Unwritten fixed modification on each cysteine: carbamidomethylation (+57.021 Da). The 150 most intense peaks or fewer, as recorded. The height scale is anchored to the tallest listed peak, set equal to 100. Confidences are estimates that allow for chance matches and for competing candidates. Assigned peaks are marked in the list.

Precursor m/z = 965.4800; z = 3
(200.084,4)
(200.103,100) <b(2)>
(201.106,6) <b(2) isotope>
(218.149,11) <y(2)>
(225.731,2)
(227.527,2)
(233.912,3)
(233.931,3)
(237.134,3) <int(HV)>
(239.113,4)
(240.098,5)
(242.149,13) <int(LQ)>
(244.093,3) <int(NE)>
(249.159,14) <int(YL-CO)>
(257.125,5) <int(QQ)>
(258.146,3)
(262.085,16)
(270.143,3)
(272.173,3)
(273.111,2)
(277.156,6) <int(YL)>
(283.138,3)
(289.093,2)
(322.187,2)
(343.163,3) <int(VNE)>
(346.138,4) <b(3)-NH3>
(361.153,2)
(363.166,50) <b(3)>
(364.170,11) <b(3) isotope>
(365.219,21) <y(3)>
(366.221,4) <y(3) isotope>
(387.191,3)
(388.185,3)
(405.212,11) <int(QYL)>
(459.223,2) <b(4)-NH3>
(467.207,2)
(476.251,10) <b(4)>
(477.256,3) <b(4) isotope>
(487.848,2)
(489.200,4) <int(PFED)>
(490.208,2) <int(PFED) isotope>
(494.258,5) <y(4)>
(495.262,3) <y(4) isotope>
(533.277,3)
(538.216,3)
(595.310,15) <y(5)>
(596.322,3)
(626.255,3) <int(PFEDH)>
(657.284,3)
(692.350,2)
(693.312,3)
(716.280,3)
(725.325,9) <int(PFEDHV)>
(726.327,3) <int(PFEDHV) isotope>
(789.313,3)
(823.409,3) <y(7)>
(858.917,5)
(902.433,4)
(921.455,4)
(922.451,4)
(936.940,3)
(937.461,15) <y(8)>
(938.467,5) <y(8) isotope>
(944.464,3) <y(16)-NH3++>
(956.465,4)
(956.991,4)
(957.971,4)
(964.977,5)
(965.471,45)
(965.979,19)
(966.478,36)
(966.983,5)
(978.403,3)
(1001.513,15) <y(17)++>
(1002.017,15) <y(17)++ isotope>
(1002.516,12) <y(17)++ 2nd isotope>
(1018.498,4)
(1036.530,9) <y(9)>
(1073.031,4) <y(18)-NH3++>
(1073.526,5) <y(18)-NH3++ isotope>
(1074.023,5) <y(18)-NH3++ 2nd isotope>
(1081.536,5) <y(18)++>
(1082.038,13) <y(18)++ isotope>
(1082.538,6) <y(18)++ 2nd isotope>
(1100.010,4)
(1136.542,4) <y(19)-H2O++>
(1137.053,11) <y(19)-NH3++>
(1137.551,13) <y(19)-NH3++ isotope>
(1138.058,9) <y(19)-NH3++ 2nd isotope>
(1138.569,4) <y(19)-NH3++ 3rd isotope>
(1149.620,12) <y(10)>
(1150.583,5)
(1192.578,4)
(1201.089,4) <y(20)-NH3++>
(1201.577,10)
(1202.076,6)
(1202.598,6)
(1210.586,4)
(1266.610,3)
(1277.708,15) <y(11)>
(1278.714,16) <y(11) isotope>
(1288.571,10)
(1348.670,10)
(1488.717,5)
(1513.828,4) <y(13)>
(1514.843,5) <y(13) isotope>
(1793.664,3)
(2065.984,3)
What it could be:
1) AQYLQQCPFEDHVKLVNEVTEFAK selected as M+1	90%
Modified residues: only the fixed ones; Monoisotopic mass: 2892.4116 Da; Share of listed intensity explained: 63%; Bonds covered: 15 of 23; Observed mass: 2893.418 Da (M+1 peak); Residues the ladder does not order: A1-Q2, P8-D11, H12-V13, E18-V19, A23-K24

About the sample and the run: Sampled organism(s): Homo sapiens. Peptide fragmentation: HCD.